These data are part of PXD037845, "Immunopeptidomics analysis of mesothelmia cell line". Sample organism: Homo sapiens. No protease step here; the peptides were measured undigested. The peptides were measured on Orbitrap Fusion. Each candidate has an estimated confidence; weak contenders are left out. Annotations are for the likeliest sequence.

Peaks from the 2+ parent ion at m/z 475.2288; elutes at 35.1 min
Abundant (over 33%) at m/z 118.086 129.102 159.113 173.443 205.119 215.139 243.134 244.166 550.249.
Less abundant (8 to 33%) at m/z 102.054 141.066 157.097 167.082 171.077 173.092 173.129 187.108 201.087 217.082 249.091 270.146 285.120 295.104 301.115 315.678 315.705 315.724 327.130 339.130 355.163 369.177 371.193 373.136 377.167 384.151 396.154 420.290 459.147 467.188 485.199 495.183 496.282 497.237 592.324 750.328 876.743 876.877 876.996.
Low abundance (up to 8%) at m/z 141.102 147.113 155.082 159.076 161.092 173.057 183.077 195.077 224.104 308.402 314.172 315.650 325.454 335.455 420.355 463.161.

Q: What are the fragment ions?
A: 102.054 -> Imm-E, 118.086 -> y1, 187.108 -> y2-H2O, 205.119 -> y2, 215.139 -> a2, 243.134 -> b2, 301.115 -> internal AGDG, 314.172 -> b3, 371.193 -> b4, 373.136 -> internal EAGD

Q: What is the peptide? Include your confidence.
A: IEAGDGTTSV, probability 98%